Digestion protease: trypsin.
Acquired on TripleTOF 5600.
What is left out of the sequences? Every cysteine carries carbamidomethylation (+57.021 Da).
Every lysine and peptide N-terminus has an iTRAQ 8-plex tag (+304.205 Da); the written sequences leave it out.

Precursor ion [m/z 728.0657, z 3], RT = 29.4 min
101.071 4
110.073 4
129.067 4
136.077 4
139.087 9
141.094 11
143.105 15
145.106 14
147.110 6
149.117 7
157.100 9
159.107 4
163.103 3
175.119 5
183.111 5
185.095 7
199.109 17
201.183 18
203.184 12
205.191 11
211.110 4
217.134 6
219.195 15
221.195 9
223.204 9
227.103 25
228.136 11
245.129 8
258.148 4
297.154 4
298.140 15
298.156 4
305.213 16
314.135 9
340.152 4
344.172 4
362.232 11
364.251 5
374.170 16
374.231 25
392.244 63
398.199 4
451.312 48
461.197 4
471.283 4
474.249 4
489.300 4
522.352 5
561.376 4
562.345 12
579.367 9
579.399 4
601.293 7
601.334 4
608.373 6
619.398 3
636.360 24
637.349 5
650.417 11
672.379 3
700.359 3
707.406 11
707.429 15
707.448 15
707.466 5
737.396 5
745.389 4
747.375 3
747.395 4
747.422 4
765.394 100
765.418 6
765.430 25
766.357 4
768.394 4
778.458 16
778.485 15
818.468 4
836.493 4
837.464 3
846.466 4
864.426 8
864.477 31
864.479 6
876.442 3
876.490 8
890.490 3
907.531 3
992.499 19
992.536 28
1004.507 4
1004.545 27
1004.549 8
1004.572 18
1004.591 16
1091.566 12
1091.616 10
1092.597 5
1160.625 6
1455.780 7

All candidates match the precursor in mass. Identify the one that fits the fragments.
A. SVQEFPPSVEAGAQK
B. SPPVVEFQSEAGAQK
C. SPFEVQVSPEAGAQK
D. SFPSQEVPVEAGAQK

SPFEVQVSPEAGAQK (C). Count the b and y ions that match: 8 for A, 8 for B, 14 for C and 8 for D.

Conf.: confident
Annotated peaks: b1 at 392.244; y1 at 451.312; b5 at 864.477; b6 at 992.536; b3 at 636.360; y7 at 1004.572; internal PFE at 374.170; cleaved tag at 305.213; y4 at 707.429; y5 at 778.485; internal PEA at 298.140; y2-NH3 at 562.345; y3 at 650.417; b7 at 1091.616; internal SPE at 314.135; y2 at 579.367; a3 at 608.373; b4 at 765.418; b8-H2O at 1160.625; a1 at 364.251; b4-H2O at 747.395; b2-H2O at 471.283; imm Q at 101.071; b5-H2O at 846.466; b2 at 489.300; y6-NH3 at 890.490; y6 at 907.531